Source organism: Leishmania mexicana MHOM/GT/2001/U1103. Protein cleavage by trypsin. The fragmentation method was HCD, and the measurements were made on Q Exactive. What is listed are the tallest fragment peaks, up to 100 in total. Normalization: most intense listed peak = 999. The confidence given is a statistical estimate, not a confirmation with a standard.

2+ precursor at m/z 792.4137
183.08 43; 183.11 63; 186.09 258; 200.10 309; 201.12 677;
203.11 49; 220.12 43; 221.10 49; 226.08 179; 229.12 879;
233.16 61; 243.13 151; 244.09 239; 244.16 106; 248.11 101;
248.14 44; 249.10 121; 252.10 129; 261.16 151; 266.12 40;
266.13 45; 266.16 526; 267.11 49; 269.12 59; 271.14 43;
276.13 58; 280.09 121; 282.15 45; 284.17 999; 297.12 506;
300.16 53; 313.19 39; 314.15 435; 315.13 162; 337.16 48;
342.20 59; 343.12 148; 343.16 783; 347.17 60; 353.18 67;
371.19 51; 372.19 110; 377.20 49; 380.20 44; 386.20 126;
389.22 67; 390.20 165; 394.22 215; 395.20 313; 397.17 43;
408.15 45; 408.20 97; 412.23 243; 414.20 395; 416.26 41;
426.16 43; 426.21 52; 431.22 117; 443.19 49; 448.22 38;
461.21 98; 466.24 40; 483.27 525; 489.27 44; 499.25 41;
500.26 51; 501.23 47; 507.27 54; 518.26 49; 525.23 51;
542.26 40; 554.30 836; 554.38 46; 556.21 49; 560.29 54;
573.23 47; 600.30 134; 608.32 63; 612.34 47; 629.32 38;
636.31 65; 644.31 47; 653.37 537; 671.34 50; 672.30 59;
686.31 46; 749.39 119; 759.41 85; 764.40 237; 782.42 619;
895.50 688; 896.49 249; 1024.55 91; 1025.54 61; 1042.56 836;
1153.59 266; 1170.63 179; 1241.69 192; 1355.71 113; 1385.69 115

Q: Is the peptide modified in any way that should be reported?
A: Modifications to report: none.

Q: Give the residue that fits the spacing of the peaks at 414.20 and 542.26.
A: The spacing of 128.06 matches glutamine (Q), whose residue mass is 128.06.

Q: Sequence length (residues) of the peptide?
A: Residue count: 14.

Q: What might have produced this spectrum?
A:
- VENAQFLEVAAQHK | 99%

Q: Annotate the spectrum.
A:
m/z 284.17: y2
m/z 412.23: y3
m/z 483.27: y4
m/z 554.30: y5
m/z 653.37: y6
m/z 782.42: y7
m/z 895.50: y8
m/z 1042.56: y9
m/z 1170.63: y10
m/z 1355.71: y12
m/z 229.12: b2
m/z 343.16: b3
m/z 414.20: b4
m/z 542.26: b5
m/z 266.16: y2-H2O
m/z 394.22: y3-H2O
m/z 395.20: y3-NH3
m/z 466.24: y4-NH3
m/z 764.40: y7-H2O
m/z 1024.55: y9-H2O
m/z 1025.54: y9-NH3
m/z 1153.59: y10-NH3
m/z 397.17: b4-NH3
m/z 525.23: b5-NH3
m/z 672.30: b6-NH3
m/z 201.12: a2
m/z 386.20: a4
m/z 186.09: internal NA
m/z 200.10: internal AQ
m/z 226.08: internal EN-H2O
m/z 233.16: internal FL-CO
m/z 243.13: internal LE
m/z 244.09: internal EN
m/z 248.14: internal QF-CO
m/z 261.16: internal FL
m/z 266.12: internal QH
m/z 271.14: internal AAQ
m/z 276.13: internal QF
m/z 282.15: internal EVA-H2O
m/z 297.12: internal ENA-H2O
m/z 300.16: internal EVA
m/z 314.15: internal NAQ
m/z 315.13: internal ENA
m/z 337.16: internal AQH
m/z 342.20: internal LEV
m/z 347.17: internal AQF
m/z 371.19: internal EVAA
m/z 372.19: internal FLE-H2O
m/z 389.22: internal QFL
m/z 390.20: internal FLE
m/z 408.20: internal AAQH
m/z 443.19: internal ENAQ
m/z 461.21: internal NAQF
m/z 489.27: internal FLEV
m/z 518.26: internal QFLE